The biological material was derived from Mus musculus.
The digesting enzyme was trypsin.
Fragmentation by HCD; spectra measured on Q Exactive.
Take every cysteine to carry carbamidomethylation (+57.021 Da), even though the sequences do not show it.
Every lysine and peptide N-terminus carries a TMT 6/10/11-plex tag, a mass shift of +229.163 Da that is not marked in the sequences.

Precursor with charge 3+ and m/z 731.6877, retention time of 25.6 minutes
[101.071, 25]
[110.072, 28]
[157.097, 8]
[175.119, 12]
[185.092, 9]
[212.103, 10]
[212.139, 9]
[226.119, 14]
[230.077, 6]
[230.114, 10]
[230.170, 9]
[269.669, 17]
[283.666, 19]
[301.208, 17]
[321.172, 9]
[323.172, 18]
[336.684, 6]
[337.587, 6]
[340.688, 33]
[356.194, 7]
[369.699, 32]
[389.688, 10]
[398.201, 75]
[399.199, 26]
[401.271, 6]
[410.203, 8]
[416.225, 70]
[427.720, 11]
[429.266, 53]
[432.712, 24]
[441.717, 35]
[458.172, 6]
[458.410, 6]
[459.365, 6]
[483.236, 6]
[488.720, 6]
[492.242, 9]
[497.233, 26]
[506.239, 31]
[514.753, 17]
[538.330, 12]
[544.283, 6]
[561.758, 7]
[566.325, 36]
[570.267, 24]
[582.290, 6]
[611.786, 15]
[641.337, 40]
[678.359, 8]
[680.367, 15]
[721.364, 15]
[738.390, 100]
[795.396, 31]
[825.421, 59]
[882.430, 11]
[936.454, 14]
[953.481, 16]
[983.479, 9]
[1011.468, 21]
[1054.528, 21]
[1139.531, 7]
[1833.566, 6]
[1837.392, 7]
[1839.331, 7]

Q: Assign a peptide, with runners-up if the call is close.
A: AQHNDSEQTQSPPQPGSR
Assignment confidence: 0.99
Alternative assignments: none found

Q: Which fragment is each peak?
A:
- immonium Q, 101.071
- immonium H, 110.072
- SP-CO internal, 157.097
- y1, 175.119
- SP internal, 185.092
- QT-H2O internal, 212.103
- PQ internal, 226.119
- ND internal, 230.077
- QT internal, 230.114
- tag ion, 230.170
- b3^2, 283.666
- b1, 301.208
- y6^2, 321.172
- PPQ internal, 323.172
- b4^2, 340.688
- y7^2, 369.699
- b5-NH3^2, 389.688
- b5^2, 398.201
- y4-NH3, 399.199
- a2, 401.271
- QSPP internal, 410.203
- y4, 416.225
- b2, 429.266
- b6-H2O^2, 432.712
- b6^2, 441.717
- b7-H2O^2, 497.233
- b7^2, 506.239
- a3, 538.330
- y5, 544.283
- b8-NH3^2, 561.758
- b3, 566.325
- b8^2, 570.267
- b9-H2O^2, 611.786
- y6, 641.337
- b4, 680.367
- y7-NH3, 721.364
- y7, 738.390
- b5, 795.396
- y8, 825.421
- b6, 882.430
- y9-NH3, 936.454
- y9, 953.481
- a7, 983.479
- b7, 1011.468
- y10, 1054.528
- b8, 1139.531

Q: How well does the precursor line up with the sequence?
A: The theoretical value, m/z 731.6876, yields a relative error of +0.2 ppm.

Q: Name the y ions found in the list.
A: y1, y4, y5, y6, y7, y8, y9 and y10.